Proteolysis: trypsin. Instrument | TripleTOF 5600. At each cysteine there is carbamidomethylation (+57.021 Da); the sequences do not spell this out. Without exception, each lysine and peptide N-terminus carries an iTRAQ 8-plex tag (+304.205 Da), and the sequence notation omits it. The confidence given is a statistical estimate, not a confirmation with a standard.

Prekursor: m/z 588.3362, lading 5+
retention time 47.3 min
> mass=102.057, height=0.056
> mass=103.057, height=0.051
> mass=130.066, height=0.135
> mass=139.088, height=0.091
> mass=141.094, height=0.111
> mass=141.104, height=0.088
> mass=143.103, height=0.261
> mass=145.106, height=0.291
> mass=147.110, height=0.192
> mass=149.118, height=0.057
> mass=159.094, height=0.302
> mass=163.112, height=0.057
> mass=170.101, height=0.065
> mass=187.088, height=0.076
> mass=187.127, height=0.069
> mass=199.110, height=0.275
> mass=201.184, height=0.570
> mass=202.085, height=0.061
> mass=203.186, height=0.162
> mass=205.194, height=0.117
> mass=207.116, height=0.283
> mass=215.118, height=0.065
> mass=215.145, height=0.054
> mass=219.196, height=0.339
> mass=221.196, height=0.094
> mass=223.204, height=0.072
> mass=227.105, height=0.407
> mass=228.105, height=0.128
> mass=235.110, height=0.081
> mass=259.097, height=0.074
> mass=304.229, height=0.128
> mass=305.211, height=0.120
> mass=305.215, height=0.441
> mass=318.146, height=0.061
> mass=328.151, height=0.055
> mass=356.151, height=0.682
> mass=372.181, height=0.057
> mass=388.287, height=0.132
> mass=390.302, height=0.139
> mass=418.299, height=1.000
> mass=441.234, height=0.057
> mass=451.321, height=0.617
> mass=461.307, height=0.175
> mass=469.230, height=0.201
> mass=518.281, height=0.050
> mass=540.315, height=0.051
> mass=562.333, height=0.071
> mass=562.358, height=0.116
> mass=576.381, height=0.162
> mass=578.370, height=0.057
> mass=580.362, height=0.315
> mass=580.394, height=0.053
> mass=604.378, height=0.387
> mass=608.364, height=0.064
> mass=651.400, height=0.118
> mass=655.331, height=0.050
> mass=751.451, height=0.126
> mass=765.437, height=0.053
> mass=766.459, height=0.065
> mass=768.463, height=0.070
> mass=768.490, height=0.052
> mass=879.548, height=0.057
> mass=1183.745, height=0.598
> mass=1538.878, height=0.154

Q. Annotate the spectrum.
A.
102.06 immonium E
159.09 immonium W
305.22 cleaved tag
390.30 a1
418.30 b1
451.32 y1
469.23 int(PEEL)
562.36 y2-H2O
576.38 a2
580.36 y2
604.38 b2
651.40 y3
655.33 int(PEELVS)
751.45 b3
765.44 y4
766.46 int(WFK)
1183.75 b4
1538.88 b7

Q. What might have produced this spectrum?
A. LWFKPEELVSFTSNAEK 99%

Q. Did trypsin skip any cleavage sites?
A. No, none.

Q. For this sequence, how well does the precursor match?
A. The mass error is +1.0 ppm, as the calculated m/z is 588.3356.

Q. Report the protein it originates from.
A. Nucleoside diphosphate kinase (Ahy_B03g064435, A0A444ZZK7), residues 217 to 233; it is shared, with other genes numbering 2.